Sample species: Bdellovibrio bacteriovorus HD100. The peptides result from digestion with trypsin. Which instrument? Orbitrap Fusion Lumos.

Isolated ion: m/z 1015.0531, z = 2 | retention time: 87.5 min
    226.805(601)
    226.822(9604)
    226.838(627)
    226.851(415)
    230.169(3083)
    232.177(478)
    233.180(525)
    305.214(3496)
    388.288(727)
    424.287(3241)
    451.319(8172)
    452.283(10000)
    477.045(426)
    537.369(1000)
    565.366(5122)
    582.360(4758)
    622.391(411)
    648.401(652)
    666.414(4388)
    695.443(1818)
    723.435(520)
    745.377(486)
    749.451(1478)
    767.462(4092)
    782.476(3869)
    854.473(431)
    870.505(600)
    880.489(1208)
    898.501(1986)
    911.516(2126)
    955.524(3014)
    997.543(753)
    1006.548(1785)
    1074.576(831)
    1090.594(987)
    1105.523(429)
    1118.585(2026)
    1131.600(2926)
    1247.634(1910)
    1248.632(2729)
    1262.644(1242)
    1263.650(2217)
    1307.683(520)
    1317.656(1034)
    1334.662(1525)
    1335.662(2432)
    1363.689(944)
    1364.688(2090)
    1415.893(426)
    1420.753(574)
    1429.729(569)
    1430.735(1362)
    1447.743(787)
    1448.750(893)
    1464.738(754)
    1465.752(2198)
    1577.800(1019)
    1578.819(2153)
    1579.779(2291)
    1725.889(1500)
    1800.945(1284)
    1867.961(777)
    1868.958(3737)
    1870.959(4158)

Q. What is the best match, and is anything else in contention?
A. [+304.2071]-FLTTMGYESLMK[+304.2071] - 99%

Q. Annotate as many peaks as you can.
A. 452.283 b1+ | 451.319 y1+ | 565.366 b2+ | 582.360 y2+ | 666.414 b3+ | 767.462 b4+ | 782.476 y4+ | 305.214 whole tag | 424.287 a1+ | 955.524 b6+ | 1131.600 y7+ | 1248.632 b8+ isotope | 1335.662 b9+ isotope | 911.516 y5+ | 1118.585 b7+ | 898.501 b5+ | 1247.634 b8+ | 695.443 y3+ | 1006.548 precursor-NH3++ | 1334.662 b9+ | 749.451 b4-H2O+ | 1262.644 y8+ | 880.489 b5-H2O+ | 537.369 a2+ | 1090.594 a7+ | 1363.689 y9+ | 1448.750 b10+ isotope | 1074.576 y6+ | 1447.743 b10+ | 1464.738 y10+ | 648.401 b3-H2O+ | 870.505 a5+ | 1429.729 b10-H2O+

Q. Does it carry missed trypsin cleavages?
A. There are none.